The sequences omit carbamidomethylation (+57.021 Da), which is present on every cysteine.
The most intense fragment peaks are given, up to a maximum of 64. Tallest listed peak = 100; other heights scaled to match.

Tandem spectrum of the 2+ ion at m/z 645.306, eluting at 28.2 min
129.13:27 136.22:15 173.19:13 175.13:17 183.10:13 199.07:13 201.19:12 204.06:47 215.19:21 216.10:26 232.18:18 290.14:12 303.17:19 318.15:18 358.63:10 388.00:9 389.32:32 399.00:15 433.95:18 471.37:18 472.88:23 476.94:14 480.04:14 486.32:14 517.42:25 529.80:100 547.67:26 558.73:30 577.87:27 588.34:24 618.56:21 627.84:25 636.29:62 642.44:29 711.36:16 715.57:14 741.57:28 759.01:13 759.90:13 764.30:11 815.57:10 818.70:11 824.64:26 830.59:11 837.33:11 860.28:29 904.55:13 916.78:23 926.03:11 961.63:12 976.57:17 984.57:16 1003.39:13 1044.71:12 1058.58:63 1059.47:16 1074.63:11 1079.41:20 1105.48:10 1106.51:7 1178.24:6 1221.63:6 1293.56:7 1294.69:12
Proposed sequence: CAPGYVGNPQAR (99%)
Chemical formula: C54H84N18O17S | Intensity explained: 34% | Backbone bonds with an ion: 7 of 11 | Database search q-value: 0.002 | Protein: Basement membrane-specific heparan sulfate proteoglycan core protein isoform X1 (hspg2, A0A8M9PWV8) | Location: 1796-1807 | Measured neutral mass: 1288.597 Da
Fragment assignments:
129.13 27 unknown
136.22 15 immonium Y
173.19 13 unknown
175.13 17 y1
183.10 13 unknown
199.07 13 unknown
201.19 12 unknown
204.06 47 a2
215.19 21 unknown
216.10 26 unknown
232.18 18 b2
290.14 12 unknown
303.17 19 unknown
318.15 18 unknown
358.63 10 unknown
388.00 9 unknown
389.32 32 unknown
399.00 15 unknown
433.95 18 unknown
471.37 18 y4
472.88 23 unknown
476.94 14 unknown
480.04 14 unknown
486.32 14 unknown
517.42 25 unknown
529.80 100 y10 2+
547.67 26 unknown
558.73 30 unknown
577.87 27 unknown
588.34 24 unknown
618.56 21 unknown
627.84 25 unknown
636.29 62 parent-H2O 2+
642.44 29 y6
711.36 16 unknown
715.57 14 unknown
741.57 28 y7
759.01 13 unknown
759.90 13 unknown
764.30 11 unknown
815.57 10 unknown
818.70 11 unknown
824.64 26 unknown
830.59 11 unknown
837.33 11 unknown
860.28 29 unknown
904.55 13 y8
916.78 23 unknown
926.03 11 unknown
961.63 12 y9
976.57 17 unknown
984.57 16 unknown
1003.39 13 unknown
1044.71 12 unknown
1058.58 63 y10
1059.47 16 y10 isotope
1074.63 11 unknown
1079.41 20 unknown
1105.48 10 unknown
1106.51 7 unknown
1178.24 6 unknown
1221.63 6 unknown
1293.56 7 unknown
1294.69 12 unknown

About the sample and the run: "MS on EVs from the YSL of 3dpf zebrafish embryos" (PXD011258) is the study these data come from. Biological source: Danio rerio. Recorded for this sample: material: extracellular vesicles. Protein digestion was performed with trypsin. MS/MS on LTQ Orbitrap, fragmentation by HCD. Fragment tolerance: 0.5 m/z.